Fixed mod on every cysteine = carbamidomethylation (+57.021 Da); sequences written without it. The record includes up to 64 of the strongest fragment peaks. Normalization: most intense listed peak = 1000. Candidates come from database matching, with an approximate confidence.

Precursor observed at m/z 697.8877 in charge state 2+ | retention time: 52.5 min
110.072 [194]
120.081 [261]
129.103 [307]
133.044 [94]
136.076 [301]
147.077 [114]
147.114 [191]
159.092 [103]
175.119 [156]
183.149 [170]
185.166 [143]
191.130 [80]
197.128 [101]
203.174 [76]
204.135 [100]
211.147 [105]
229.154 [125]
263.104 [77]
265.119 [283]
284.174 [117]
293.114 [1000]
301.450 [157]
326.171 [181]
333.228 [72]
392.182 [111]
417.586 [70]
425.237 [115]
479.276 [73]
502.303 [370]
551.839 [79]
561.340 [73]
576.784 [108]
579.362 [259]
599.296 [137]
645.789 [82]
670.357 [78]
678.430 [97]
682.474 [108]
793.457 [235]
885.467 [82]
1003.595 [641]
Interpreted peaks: 147.114 = y1 +K; 284.174 = y2 +H; 579.362 = y5 +PVV; 678.430 = y6 +V; 793.457 = y7 +D; 1003.595 = y9 +PI; 502.303 = y9^2; 551.839 = y10^2 +V; 293.114 = b2 +YE; 392.182 = b3 +V; 129.103 = y1-18; 265.119 = a2; 183.149 = int PI-28; 197.128 = int VP; 211.147 = int PI; 326.171 = int EVP; 425.237 = int VPID; 110.072 = imm(H); 136.076 = imm(Y)
Suggested sequence: YEVPIDVPVVHK (high)
Calculated mass: 1393.7606 Da
Precursor mass error: +0.2 ppm
Share of listed intensity explained: 67%
Bond coverage: 7 of 11
Protein: Lysosomal alpha-glucosidase isoform X1 (gaa2, A0A8M3AXU8)
Residues: 223-234
Organism: Danio rerio
Neutral mass: 1393.761 Da

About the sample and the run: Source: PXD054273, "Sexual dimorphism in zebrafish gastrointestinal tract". Origin (species): Danio rerio. GI tract homogenized in 1% SDS with sonication; proteins run ~2 cm into 12% SDS-PAGE, in-gel reduction, alkylation and trypsin digestion; peptides extracted with formic acid/acetonitrile; label-free LC-MS/MS on Q Exactive HF. Sample conditions: material: gastrointestinal tract. The enzyme used for digestion was trypsin. Acquired on Q Exactive HF with HCD.